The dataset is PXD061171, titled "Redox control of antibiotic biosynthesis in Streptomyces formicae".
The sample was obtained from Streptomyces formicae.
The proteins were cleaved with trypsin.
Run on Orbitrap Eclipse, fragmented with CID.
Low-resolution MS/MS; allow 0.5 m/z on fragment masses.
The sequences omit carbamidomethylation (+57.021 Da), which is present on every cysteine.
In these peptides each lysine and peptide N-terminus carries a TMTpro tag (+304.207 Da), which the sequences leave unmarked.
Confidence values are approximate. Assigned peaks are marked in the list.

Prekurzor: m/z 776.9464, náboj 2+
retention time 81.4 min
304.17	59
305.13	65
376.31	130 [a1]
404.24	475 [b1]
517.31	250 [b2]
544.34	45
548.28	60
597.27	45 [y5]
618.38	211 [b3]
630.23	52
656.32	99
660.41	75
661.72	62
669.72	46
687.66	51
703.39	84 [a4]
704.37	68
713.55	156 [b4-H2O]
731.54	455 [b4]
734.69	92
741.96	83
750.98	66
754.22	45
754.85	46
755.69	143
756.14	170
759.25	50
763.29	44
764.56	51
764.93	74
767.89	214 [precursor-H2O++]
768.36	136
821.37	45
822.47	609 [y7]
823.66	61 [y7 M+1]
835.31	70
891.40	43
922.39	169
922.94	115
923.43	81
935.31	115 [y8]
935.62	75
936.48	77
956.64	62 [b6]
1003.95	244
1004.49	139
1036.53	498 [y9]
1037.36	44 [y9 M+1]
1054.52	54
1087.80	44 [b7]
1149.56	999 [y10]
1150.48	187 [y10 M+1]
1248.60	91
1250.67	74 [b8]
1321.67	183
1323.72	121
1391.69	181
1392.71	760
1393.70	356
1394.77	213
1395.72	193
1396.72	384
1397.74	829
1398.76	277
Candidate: VLTLPQMYGAR
Conf.: very strong
Modifications: only the fixed ones; Elemental formula: C64[13C]7H118N16[15N]2O18S; Share of listed intensity explained: 42%; Cleavages seen: 7 of 10; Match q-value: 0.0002; Taxon: Streptomyces formicae; Order not shown by the fragments: P5-Q6, G9-R11